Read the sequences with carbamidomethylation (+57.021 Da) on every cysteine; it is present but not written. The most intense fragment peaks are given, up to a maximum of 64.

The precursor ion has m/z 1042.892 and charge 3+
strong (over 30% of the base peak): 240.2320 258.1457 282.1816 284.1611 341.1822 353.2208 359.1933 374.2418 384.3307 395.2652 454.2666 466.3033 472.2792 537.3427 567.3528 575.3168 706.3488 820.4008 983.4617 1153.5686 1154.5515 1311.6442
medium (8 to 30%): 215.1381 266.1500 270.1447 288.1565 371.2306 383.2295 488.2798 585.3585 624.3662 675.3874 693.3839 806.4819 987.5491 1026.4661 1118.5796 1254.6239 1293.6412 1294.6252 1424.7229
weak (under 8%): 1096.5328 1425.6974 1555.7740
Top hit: ITSVAIPIALAASSLYMIGTGIYNMSNGIGK
Confidence: 99%
Other candidates: none
Modifications: none | Elemental formula: C140H232N34O42S2 | Theoretical neutral mass: 3125.6505 Da | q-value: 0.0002 | Precursor neutral mass: 3125.654 Da | Residues whose order the peaks leave open: I1-T2, S3-A5, P7-Y16, G28-K31
Assignments:
| m/z | ion |
|---|---|
| 359.1933 | internal-TSVA |
| 472.2792 | b5 |
| 1311.6442 | y13 |
| 983.4617 | y9 |
| 454.2666 | b5-18 |
| 575.3168 | y6 |
| 466.3033 | internal-PIALA |
| 282.1816 | internal-AIP |
| 1153.5686 | y11 |
| 395.2652 | internal-AIPI |
| 537.3427 | internal-PIALAA |
| 284.1611 | b3-18 |
| 567.3528 | b6-18 |
| 374.2418 | y4 |
| 820.4008 | y8 |
| 258.1457 | internal-SVA |
| 706.3488 | y7 |
| 215.1381 | b2 |
| 585.3585 | b6 |
| 1294.6252 | y13-17 |
| 1254.6239 | y12 |
| 488.2798 | y5 |
| 383.2295 | b4-18 |
| 288.1565 | y6^2 |
| 1424.7229 | y14 |
| 371.2306 | internal-SVAI |
| 1293.6412 | y13-18 |
| 1096.5328 | y10 |
| 1555.7740 | y15 |

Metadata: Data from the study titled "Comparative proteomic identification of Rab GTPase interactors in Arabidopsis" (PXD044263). The sample comes from Arabidopsis thaliana. The sample: strain: Col-0; material: roots; treatment: naphthyl acetic acid; dose: 5 µM; time: 3 days after treatment (17 days growth); medium: 0.3x Murashige and Skoog, 1% sucrose, liquid; extract: anti-GFP co-immunoprecipitation of crosslinked microsomes. Protease used: trypsin. Spectra from Q Exactive.